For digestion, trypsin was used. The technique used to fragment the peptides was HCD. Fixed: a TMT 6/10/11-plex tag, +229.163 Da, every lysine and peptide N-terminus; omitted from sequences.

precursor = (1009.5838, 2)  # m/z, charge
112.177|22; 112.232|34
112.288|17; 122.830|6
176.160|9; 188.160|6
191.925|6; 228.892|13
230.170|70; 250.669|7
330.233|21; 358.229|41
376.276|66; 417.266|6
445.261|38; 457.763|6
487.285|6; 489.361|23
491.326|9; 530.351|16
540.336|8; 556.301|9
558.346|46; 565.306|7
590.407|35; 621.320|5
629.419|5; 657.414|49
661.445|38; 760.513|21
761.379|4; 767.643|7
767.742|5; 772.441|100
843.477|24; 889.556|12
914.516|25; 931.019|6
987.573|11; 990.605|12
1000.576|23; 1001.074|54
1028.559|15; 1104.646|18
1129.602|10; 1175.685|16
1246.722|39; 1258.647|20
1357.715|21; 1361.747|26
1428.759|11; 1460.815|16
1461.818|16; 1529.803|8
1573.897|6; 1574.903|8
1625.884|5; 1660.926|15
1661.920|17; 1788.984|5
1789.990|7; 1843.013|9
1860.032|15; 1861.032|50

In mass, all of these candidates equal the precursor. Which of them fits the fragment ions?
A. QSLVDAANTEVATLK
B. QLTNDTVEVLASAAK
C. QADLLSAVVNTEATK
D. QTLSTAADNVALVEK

A fits best. Matched b and y ion counts: 27 for A, 3 for B, 3 for C and 3 for D.

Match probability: 0.99
Peak assignments:
y1 +K	376.276
y2 +L	489.361
y3 +T	590.407
y4 +A	661.445
y5 +V	760.513
y6 +E	889.556
y7 +T	990.605
y8 +N	1104.646
y9 +A	1175.685
y10 +A	1246.722
y11 +D	1361.747
y12 +V	1460.815
y13 +L	1573.897
y14 +S	1660.926
b1 +Q	358.229
b2 +S	445.261
b3 +L	558.346
b4 +V	657.414
b5 +D	772.441
b6 +A	843.477
b7 +A	914.516
b8 +N	1028.559
b9 +T	1129.602
b10 +E	1258.647
b11 +V	1357.715
b12 +A	1428.759
b13 +T	1529.803
b3-H2O	540.336
a1	330.233
a2	417.266
a3	530.351
a4	629.419
p-H2O(2+)	1000.576
p-NH3(2+)	1001.074
intact tag	230.170
y12+i	1461.818
y13+i	1574.903
y14+i	1661.920